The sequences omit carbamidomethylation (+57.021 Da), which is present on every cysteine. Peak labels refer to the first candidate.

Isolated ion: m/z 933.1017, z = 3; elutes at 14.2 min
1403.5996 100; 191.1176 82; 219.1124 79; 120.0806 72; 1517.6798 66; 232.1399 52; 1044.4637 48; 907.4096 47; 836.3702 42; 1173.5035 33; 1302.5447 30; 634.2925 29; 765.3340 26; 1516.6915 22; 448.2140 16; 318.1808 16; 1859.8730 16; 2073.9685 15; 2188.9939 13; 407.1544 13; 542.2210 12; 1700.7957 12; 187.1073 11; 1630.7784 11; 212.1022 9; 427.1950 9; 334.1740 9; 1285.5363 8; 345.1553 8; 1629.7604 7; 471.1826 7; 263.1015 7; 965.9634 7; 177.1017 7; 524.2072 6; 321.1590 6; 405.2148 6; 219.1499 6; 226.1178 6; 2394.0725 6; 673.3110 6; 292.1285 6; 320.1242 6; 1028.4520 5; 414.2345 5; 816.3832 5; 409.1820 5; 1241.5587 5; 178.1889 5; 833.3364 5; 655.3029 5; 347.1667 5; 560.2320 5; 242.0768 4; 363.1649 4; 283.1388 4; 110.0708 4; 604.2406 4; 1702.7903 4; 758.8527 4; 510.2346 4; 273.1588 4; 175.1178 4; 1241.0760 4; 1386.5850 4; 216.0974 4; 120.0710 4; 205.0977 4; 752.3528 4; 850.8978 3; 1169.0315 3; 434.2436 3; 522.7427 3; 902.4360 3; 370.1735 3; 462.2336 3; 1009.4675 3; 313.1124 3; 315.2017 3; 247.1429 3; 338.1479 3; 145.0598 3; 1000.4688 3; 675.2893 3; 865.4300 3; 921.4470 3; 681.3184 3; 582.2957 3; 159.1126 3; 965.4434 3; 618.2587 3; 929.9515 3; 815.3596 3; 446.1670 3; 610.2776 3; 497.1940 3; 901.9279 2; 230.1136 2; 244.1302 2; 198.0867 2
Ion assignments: imm H at 110.07; imm F at 120.08; SG internal at 145.06; VS-CO internal at 159.11; y1 at 175.12; GF-CO internal at 177.10; VS internal at 187.11; a2 at 191.12; GF internal at 205.10; AGT-H2O internal at 212.10; y4-NH3(2+) at 216.10; b2 at 219.11; FV-CO internal at 219.15; VSG-H2O internal at 226.12; AGT internal at 230.11; y2 at 232.14; VSG internal at 244.13; FV internal at 247.14; FD internal at 263.10; SGF internal at 292.13; b3 at 318.18; GFD internal at 320.12; FVS internal at 334.17; EHA internal at 338.15; y3 at 347.17; b4 at 405.21; SGFD internal at 407.15; EHAA internal at 409.18; y4 at 448.21; b5 at 462.23; y9(2+) at 522.74; y5 at 634.29; y13(2+) at 758.85; y6 at 765.33; y7 at 836.37; y15(2+) at 850.90; y8 at 907.41; y17(2+) at 929.95; y18(2+) at 965.44; y19-NH3(2+) at 1000.47; y9 at 1044.46; y10 at 1173.50; y11-NH3 at 1285.54; y11 at 1302.54; y12-NH3 at 1386.59; y12 at 1403.60; y13 at 1516.69; y14 at 1629.76; y15 at 1700.80; y20 at 2073.97; y21 at 2188.99
Best match: AFVSGFDGSAGTAIITEEHAAMWTDGR (firm, 99%)
PTMs: none
Chemical formula: C122H181N33O41S
Theoretical neutral mass: 2796.2813 Da
Cleavages seen: 23 of 26
Neutral mass: 2796.283 Da
Order not shown by the fragments: A1-F2, G8-S9, G11-T12

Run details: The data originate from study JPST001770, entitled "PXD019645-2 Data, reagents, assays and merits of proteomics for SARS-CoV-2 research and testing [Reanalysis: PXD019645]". The study provides deep-scale proteomes of cell lines used in SARS-CoV-2 research (Calu-3, Caco-2, ACE2-transfected A549 and Vero E6) and follows proteome changes in Vero E6 cells on viral infection. It also builds spectral libraries for DIA and PRM assays of SARS-CoV-2 proteins. Digestion: trypsin. MS/MS acquired on Orbitrap Fusion Lumos.